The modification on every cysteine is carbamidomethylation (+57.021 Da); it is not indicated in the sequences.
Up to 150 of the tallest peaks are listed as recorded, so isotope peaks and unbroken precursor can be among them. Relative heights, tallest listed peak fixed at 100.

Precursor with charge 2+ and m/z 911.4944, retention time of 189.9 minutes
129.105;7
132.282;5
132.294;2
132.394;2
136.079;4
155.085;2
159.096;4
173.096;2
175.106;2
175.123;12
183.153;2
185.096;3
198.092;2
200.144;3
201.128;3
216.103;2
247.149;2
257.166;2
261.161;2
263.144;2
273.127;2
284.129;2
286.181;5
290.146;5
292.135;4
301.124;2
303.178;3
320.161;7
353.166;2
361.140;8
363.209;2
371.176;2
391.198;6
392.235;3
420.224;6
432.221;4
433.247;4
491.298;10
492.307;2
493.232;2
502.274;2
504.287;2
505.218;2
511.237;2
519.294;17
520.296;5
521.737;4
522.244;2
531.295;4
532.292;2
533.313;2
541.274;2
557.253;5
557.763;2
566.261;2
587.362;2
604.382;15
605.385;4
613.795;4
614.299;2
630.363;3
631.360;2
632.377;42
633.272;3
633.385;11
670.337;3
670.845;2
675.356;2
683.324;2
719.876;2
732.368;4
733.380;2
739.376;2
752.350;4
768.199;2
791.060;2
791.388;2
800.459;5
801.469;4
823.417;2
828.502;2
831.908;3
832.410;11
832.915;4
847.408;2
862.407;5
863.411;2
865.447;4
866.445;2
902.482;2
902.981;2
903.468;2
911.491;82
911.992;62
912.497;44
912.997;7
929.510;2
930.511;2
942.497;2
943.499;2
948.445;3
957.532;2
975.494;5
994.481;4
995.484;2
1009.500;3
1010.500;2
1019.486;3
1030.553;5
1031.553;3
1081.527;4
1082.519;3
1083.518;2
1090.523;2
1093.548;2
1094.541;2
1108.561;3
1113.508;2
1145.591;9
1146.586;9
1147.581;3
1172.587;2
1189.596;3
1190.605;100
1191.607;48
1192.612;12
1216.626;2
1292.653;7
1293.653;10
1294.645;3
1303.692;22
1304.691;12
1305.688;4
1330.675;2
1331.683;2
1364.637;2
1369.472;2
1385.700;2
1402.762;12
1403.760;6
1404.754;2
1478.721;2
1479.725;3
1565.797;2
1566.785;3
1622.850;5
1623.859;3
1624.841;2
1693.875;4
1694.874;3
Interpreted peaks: 257.17 [b3] | 290.15 [y2] | 320.16 [GYV internal] | 391.20 [AGYV internal] | 420.22 [b4] | 433.25 [GYVI internal] | 491.30 [a5] | 502.27 [b5-NH3] | 519.29 [b5] | 520.30 [b5 M+1] | 566.26 [y4] | 604.38 [a6] | 605.39 [a6 M+1] | 632.38 [b6] | 633.39 [b6 M+1] | 752.35 [y6] | 828.50 [b8] | 865.45 [y7] | 866.45 [y7 M+1] | 902.48 [p-H2O^2] | 902.98 [p-H2O^2 M+1] | 911.49 [p^2] | 911.99 [p^2 M+1] | 912.50 [p^2 M+2] | 913.00 [p^2 M+3] | 957.53 [b9] | 994.48 [y8] | 995.48 [y8 M+1] | 1093.55 [y9] | 1094.54 [y9 M+1] | 1172.59 [y10-H2O] | 1190.61 [y10] | 1191.61 [y10 M+1] | 1192.61 [y10 M+2] | 1303.69 [y11] | 1304.69 [y11 M+1] | 1305.69 [y11 M+2] | 1402.76 [y12] | 1403.76 [y12 M+1] | 1404.75 [y12 M+2] | 1565.80 [y13] | 1622.85 [y14] | 1623.86 [y14 M+1] | 1693.88 [y15] | 1694.87 [y15 M+1]
Proposed peptides:
1. KAGYVIPVEISVFEDR: confident, 99%
Elemental formula: C84H132N20O25
Calculated monoisotopic mass: 1820.9672 Da
Mass error: +3.8 ppm
Share of listed intensity explained: 65%
Bonds covered: 12 of 15
Precursor neutral mass: 1820.974 Da
Specificity: one end was not made by the enzyme

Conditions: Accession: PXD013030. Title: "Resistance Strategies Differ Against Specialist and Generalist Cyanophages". The sample: organism: Synechococcus; treatment: cyanophage infection. The digesting enzyme was trypsin. The measurements used Q Exactive as the mass spectrometer and HCD for fragmentation.